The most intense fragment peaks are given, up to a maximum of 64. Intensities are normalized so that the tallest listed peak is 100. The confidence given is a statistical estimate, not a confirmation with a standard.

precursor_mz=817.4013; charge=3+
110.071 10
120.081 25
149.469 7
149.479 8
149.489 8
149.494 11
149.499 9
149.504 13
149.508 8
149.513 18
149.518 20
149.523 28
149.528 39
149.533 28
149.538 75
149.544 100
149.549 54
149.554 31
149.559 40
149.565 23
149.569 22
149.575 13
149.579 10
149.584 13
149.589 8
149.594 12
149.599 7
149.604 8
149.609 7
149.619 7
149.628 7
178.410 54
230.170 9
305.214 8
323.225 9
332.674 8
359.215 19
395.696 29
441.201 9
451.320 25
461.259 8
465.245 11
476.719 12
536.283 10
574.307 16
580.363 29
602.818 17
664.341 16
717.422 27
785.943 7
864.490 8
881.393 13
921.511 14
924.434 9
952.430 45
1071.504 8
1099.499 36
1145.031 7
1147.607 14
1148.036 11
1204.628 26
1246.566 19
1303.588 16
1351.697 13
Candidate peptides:
1) (+304.21)-C(+57.02)AQC(+57.02)GAFFGPEGFHEK(+304.21) (confidence 0.99)
PTMs: a TMTpro tag on the N-terminus, carbamidomethylation on C1, carbamidomethylation on C4 and a TMTpro tag on K16
Chemical formula: C97[13C]14H162N24[15N]4O30S2
Mass error: +0.7 ppm
Intensity explained: 36%
Bonds covered: 13 of 15
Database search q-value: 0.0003
Organism: Homo sapiens
Cleavage: one end was not made by the enzyme
Peak annotations: imm(H) 110.071 | imm(F) 120.081 | intact tag 305.214 | y3^2 359.215 | y1 451.320 | y5^2 461.259 | b1 465.245 | b2 536.283 | y7^2 574.307 | y2 580.363 | y8^2 602.818 | b3 664.341 | y3 717.422 | y4 864.490 | b5 881.393 | y5 921.511 | a6 924.434 | b6 952.430 | a7 1071.504 | b7 1099.499 | y7 1147.607 | y8 1204.628 | b8 1246.566 | b9 1303.588 | y9 1351.697

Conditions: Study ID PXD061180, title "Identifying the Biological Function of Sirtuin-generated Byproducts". The material is from Homo sapiens. The sample: strain: HCT116; material: cell lysate; extract: soluble fraction after 48-58 °C heat gradient; multiplexed treatments: water control, O-acetyl-ADP-ribose, ADP-ribose, nicotinamide, NAD, AMP (1 mM each). Protein cleavage by trypsin. The measurements used Orbitrap Fusion Lumos as the mass spectrometer and HCD for fragmentation.